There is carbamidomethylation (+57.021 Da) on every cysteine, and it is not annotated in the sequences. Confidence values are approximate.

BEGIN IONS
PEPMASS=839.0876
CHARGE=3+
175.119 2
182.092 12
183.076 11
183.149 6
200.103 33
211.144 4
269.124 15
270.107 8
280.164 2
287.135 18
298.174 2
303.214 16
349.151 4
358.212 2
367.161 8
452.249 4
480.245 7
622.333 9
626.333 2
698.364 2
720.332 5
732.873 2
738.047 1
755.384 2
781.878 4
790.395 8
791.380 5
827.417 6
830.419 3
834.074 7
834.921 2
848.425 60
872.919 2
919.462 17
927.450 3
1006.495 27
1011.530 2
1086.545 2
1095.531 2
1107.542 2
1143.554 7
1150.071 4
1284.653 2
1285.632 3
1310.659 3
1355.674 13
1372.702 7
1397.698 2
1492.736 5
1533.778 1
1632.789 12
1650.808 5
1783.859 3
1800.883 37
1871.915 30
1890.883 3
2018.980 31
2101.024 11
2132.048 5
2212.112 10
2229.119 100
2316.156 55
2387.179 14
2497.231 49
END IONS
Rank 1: QASPLFAPFRDAAHSAPEFGDRK
Match probability: 0.99
Chemical formula: C113H167N33O33 | Calculated mass: 2514.2404 Da | Mass error: +0.2 ppm | Explained intensity: 79% | Bond coverage: 14 of 22 | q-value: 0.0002 | From protein: Delta-aminolevulinic acid dehydratase (hemB21, A0A060HM47) | Protein positions: 207-229 | Organism: Nitrososphaera viennensis | Precursor neutral mass: 2514.241 Da
Marked peaks: {"182.09": "b2-H2O", "183.08": "b2-NH3", "183.15": "int. PL-CO", "200.10": "b2", "211.14": "int. PL", "269.12": "b3-H2O", "270.11": "b3-NH3", "280.16": "int. SPL-H2O", "287.14": "b3", "298.17": "int. SPL", "303.21": "y2", "358.21": "int. PLF", "367.16": "b4-NH3", "480.25": "b5-NH3", "622.33": "y5", "626.33": "b6-H2O", "755.38": "b14++", "830.42": "y7-H2O", "848.43": "y7", "919.46": "y8", "927.45": "y17-H2O++", "1006.50": "y9", "1143.55": "y10", "1150.07": "y21-NH3++", "1285.63": "y12", "1355.67": "b13-NH3", "1372.70": "b13", "1492.74": "b14-NH3", "1650.81": "b16-NH3", "1783.86": "y16-NH3", "1800.88": "y16", "1871.92": "y17", "2018.98": "y18", "2132.05": "y19", "2229.12": "y20", "2316.16": "y21", "2387.18": "y22"}

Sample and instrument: Material from Nitrososphaera viennensis EN76 was analysed. Conditions of this sample: strain: EN76; material: cells; treatment: copper limitation (TETA chelator); time: 13 days; extract: TRIzol protein extract. Digestion of the proteins employed trypsin. Which instrument? Q Exactive Plus. Where isotope peaks gave a fragment's charge, it was converted to its singly charged m/z.